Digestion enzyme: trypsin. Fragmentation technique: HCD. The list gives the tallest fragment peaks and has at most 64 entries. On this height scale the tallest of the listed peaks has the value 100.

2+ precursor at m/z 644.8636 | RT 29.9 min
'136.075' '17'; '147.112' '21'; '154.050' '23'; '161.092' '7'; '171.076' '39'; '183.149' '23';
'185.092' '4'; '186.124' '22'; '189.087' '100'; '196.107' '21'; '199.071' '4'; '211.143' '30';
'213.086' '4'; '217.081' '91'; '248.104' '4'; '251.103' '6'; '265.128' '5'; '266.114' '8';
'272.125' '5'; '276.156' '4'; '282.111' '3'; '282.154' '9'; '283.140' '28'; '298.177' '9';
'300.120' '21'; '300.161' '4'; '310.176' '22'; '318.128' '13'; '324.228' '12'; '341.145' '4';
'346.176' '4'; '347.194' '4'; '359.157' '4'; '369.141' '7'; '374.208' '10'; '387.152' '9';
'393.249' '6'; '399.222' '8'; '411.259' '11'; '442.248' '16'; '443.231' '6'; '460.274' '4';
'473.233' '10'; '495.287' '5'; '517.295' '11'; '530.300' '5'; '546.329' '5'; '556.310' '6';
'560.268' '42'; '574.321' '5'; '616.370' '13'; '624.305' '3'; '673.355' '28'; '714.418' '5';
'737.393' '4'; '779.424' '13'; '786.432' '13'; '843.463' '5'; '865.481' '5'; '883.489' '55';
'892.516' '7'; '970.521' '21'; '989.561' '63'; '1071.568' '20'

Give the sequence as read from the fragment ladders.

The neutral mass calculated from the precursor m/z 644.8636 and charge 2+ is 1287.713 Da.

With water plus a proton (19.018) as the starting point, the y ladder from the C-terminus reads:
y1 147.112: +128.094 = K
y2 276.156: +129.044 = E
y3 347.194: +71.038 = A
y4 460.274: +113.080 = L/I
y5 517.295: +57.021 = G
y6 616.370: +99.075 = V
y7 779.424: +163.054 = Y
y8 892.516: +113.092 = L/I
y9 989.561: +97.045 = P
From the final y ion to the whole peptide (MH+): 299.16 = possibly L/I + W (order not shown)

Partial sequence: <gap 299.16>PLYVGLAEK. L is written for L/I.

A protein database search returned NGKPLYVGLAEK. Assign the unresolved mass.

299.16: NGK, 299.159 by calculation
Its calculated mass is 1287.719 Da, and the precursor gives 1287.713.

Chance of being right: 0.99
Assignments: 136.075 -> imm Y, 147.112 -> y1, 276.156 -> y2, 282.154 -> b3-H2O, 283.140 -> b3-NH3, 347.194 -> y3, 374.208 -> internal PLY, 460.274 -> y4, 495.287 -> y9^2, 517.295 -> y5, 616.370 -> y6, 673.355 -> b6, 779.424 -> y7, 892.516 -> y8, 989.561 -> y9